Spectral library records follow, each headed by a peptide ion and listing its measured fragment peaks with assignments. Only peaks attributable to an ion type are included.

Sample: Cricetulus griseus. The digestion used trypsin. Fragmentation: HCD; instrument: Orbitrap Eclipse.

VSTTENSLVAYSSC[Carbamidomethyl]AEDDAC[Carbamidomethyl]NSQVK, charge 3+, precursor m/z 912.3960
201.124 ... 147 = internal-SL; 244.092 ... 151 = internal-EN; 246.179 ... 186 = y2; 270.144 ... 150 = b3-H2O; 374.234 ... 195 = y3
461.269 ... 217 = y4; 575.309 ... 234 = y5; 698.765 ... 159 = y12^2; 735.344 ... 658 = y6; 806.381 ... 597 = y7
814.385 ... 194 = b8-H2O; 815.374 ... 241 = b8-NH3; 921.404 ... 505 = y8; 985.477 ... 184 = b10-NH3; 1036.432 ... 849 = y9
1147.473 ... 151 = y10-H2O; 1165.475 ... 1000 = y10; 1236.510 ... 912 = y11; 1483.575 ... 409 = y13; 1570.604 ... 253 = y14
P(correct): 0.99

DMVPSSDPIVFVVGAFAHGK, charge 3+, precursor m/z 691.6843
183.148 ... 64 = internal-PI-CO; 185.092 ... 99 = internal-PS; 204.134 ... 64 = y2; 211.144 ... 85 = internal-PI; 219.079 ... 1000 = a2
247.074 ... 972 = b2; 310.212 ... 48 = internal-PIV; 341.191 ... 122 = y3; 346.143 ... 116 = b3; 387.150 ... 398 = internal-PSSD
393.717 ... 44 = y8^2; 412.225 ... 51 = y4; 559.295 ... 82 = y5; 576.641 ... 84 = y17^3; 597.288 ... 160 = internal-PSSDPI
630.332 ... 68 = y6; 671.392 ... 112 = y13^2; 687.351 ... 439 = y7; 786.425 ... 319 = y8; 864.460 ... 494 = y17^2
885.481 ... 199 = y9; 1032.562 ... 439 = y10; 1131.626 ... 168 = y11; 1341.769 ... 283 = y13
P(correct): 0.99

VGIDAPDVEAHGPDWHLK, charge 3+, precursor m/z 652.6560
157.097 ... 180 = b2; 260.197 ... 109 = y2; 286.141 ... 202 = internal-GID; 512.235 ... 106 = internal-PDVEA; 583.332 ... 174 = y4
595.291 ... 179 = y10^2; 644.823 ... 140 = y11^2; 750.864 ... 1000 = y13^2; 786.383 ... 348 = y14^2; 835.388 ... 145 = y15-NH3^2
843.895 ... 549 = y15^2; 852.432 ... 291 = y7; 928.959 ... 183 = y17^2; 929.456 ... 275 = y17^2+i; 978.484 ... 179 = parent^2
989.483 ... 192 = y8; 1060.527 ... 188 = y9
P(correct): 0.99

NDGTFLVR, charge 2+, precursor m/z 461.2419
120.081 ... 816 = imm. F; 175.119 ... 740 = y1; 202.083 ... 282 = a2; 230.078 ... 335 = b2; 274.187 ... 216 = y2
387.273 ... 276 = y3; 534.339 ... 553 = y4; 692.411 ... 1000 = y6; 807.437 ... 321 = y7
P(correct): 0.99